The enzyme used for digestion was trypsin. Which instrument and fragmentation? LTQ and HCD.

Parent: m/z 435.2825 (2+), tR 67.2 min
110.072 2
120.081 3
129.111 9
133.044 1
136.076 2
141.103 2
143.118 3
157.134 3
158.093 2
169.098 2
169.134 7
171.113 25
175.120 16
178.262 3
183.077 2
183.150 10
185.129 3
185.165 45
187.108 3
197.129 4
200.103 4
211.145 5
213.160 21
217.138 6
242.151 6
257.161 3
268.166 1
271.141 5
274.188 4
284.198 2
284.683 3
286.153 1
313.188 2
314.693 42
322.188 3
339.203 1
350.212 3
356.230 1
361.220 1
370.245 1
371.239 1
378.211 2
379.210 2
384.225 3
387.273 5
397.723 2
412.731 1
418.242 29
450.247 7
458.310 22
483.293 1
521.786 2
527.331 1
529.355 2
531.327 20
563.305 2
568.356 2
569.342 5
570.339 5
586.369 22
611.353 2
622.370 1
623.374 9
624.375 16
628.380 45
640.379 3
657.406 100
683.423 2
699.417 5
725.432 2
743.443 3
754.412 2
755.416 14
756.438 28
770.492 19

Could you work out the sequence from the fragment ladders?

The 2+ precursor at m/z 435.2825 corresponds to a neutral mass of 868.550 Da.

y series from the C-terminal end, starting value H2O + H+ (19.018):
y1 175.120: +156.102 = R
y2 274.188: +99.068 = V
y3 387.273: +113.085 = L/I
y4 458.310: +71.037 = A
y5 586.369: +128.059 = Q
y6 657.406: +71.037 = A
y7 770.492: +113.086 = L/I
Beyond the last y ion, up to the whole peptide (MH+): 99.07 = V

Reading from the N-terminal end, the b series starts at a proton (1.007):
b2 213.160: +212.153 = tentatively L/I + V, order unknown
b3 284.198: +71.038 = A
b5 483.293: +199.095 = tentatively A + Q, order unknown
Gap between the last b ion and the whole peptide (MH+, less water): 368.25 = a gap that this step does not resolve

The matching sequence is VLAQAIVR, which has a calculated mass of 868.549 Da. Telling L from I takes more than these masses.

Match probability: 99%
Matched peaks:
- 175.120: y1
- 274.188: y2
- 387.273: y3
- 458.310: y4
- 586.369: y5
- 657.406: y6
- 770.492: y7
- 213.160: b2
- 284.198: b3
- 483.293: b5
- 158.093: y1-NH3
- 257.161: y2-NH3
- 370.245: y3-NH3
- 569.342: y5-NH3
- 640.379: y6-NH3
- 185.165: a2
- 157.134: internal LA-CO
- 185.129: internal LA
- 200.103: internal AQ
- 271.141: internal AQA
- 313.188: internal LAQ
- 384.225: internal LAQA